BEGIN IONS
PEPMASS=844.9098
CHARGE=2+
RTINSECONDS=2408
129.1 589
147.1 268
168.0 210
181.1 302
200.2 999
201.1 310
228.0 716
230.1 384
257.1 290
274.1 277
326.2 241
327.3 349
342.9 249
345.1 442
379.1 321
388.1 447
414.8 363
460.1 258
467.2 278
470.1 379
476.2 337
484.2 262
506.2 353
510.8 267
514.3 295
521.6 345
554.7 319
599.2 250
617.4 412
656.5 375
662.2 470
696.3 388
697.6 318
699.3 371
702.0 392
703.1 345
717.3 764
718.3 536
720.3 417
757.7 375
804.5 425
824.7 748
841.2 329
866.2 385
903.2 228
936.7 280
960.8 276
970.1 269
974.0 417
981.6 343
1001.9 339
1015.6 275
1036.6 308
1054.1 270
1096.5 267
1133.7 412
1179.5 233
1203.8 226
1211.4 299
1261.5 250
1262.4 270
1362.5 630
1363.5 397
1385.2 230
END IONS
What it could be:
1. NLVTEDNADPNPYVK (almost certain, 99%)
Intensity explained: 26%; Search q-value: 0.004
Marked peaks: 129.1: y(1)-H2O | 147.1: y(1) | 200.2: a(2) | 228.0: b(2) | 327.3: b(3) | 506.2: y(4) | 699.3: y(6)-H2O | 717.3: y(6) | 903.2: y(8) | 1261.5: y(11) | 1262.4: b(12)-H2O | 1362.5: y(12) | 1363.5: y(12)+i

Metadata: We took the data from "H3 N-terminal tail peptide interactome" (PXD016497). The origin of the sample is Xenopus laevis. Sample details: material: egg extract; extract: biotinylated H3.3 N-terminal tail peptide pull-down, streptavidin beads. The proteins were cleaved with trypsin. Note that the data were acquired on Orbitrap Fusion with HCD fragmentation. Low-resolution MS/MS; allow 0.5 m/z on fragment masses.